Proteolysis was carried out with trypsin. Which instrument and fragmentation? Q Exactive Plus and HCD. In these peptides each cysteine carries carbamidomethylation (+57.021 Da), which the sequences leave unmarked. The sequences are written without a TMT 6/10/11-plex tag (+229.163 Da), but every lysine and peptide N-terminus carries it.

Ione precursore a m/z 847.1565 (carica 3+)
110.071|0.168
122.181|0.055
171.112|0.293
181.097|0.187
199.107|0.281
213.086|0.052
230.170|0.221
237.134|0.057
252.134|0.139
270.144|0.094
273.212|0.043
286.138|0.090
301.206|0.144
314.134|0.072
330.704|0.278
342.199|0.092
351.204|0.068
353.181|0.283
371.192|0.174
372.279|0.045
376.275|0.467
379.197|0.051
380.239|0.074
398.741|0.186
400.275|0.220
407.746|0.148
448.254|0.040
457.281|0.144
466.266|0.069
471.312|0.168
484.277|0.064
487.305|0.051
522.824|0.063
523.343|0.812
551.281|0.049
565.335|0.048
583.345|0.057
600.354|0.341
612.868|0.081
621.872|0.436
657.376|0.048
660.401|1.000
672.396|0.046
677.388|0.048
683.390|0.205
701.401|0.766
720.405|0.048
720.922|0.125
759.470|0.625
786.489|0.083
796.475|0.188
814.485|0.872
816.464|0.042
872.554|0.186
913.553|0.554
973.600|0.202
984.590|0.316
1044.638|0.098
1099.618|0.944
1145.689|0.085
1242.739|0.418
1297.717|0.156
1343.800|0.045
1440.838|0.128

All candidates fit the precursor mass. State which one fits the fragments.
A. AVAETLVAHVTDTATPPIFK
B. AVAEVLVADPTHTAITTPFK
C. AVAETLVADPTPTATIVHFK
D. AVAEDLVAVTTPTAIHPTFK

The answer is C.

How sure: 99%
Identified fragments: 376.275 [y1], 523.343 [y2], 660.401 [y3], 330.704 [y3(2+)], 759.470 [y4], 380.239 [y4(2+)], 872.554 [y5], 973.600 [y6], 487.305 [y6(2+)], 1044.638 [y7], 522.824 [y7(2+)], 1145.689 [y8], 1242.739 [y9], 621.872 [y9(2+)], 672.396 [y10(2+)], 1440.838 [y11], 720.922 [y11(2+)], 301.206 [b1], 400.275 [b2], 471.312 [b3], 600.354 [b4], 701.401 [b5], 814.485 [b6], 913.553 [b7], 984.590 [b8], 1099.618 [b9], 1297.717 [b11], 612.868 [y9-H2O(2+)], 683.390 [b5-H2O], 796.475 [b6-H2O], 273.212 [a1], 372.279 [a2], 786.489 [a6], 171.112 [internal VA], 181.097 [internal PT-H2O], 199.107 [internal PT], 213.086 [internal DP], 237.134 [internal VH], 252.134 [internal PTA-H2O], 270.144 [internal PTA], 286.138 [internal VAD], 314.134 [internal DPT], 371.192 [internal TPTA], 484.277 [internal PTATI], 583.345 [internal PTATIV], 110.071 [immonium H], 230.170 [tag ion]